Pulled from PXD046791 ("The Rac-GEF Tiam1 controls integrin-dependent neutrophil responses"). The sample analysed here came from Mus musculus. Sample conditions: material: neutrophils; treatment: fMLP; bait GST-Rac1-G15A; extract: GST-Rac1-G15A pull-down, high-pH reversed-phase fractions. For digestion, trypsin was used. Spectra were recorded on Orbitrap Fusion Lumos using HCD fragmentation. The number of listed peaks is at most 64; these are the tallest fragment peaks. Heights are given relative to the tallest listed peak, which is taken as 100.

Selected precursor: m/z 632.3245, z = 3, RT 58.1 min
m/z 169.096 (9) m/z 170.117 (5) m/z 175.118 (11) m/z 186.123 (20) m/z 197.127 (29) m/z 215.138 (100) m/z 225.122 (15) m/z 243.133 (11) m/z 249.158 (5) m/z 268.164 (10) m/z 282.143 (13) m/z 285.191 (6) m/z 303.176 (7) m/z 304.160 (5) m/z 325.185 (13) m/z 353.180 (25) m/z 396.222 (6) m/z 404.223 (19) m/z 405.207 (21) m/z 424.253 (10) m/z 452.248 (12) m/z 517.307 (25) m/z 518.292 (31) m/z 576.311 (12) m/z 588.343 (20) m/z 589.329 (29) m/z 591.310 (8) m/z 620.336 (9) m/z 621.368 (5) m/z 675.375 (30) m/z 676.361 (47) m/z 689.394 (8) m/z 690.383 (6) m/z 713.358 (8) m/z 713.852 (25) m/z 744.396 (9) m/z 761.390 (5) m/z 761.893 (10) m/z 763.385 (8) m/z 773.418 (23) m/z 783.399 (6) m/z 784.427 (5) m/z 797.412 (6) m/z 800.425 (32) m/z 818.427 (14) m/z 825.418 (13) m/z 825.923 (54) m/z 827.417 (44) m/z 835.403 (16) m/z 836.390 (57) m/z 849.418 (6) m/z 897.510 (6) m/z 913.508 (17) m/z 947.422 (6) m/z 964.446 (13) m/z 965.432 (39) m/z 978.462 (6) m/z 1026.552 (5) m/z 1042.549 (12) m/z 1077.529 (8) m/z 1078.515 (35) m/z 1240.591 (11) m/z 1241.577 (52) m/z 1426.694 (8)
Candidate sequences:
1. EIGAVK(cam)YLEC(cam)SALTQR: fairly confident, 90%
Modifications: carbamidomethylation on K6 and carbamidomethylation on C10
Precursor mass error: -5.4 ppm
Explained intensity: 37%
Source protein: Ras-related C3 botulinum toxin substrate 1 (Rac1, P63001)
Neutral mass: 1893.952 Da
Order not fixed by the main ion series: E1-I2, G3-V5
Fragment matches:
* 175.118 = y1
* 215.138 = a2
* 225.122 = b2-H2O
* 243.133 = b2
* 282.143 = b3-H2O
* 303.176 = y2
* 353.180 = b4-H2O
* 404.223 = y3
* 452.248 = b5-H2O
* 517.307 = y4
* 588.343 = y5
* 591.310 = int K(cam)YLE
* 675.375 = y6
* 713.358 = y11++
* 800.425 = b7-H2O
* 835.403 = y7
* 913.508 = b8-H2O
* 947.422 = y8-NH3
* 964.446 = y8
* 1042.549 = b9-H2O
* 1077.529 = y9
* 1240.591 = y10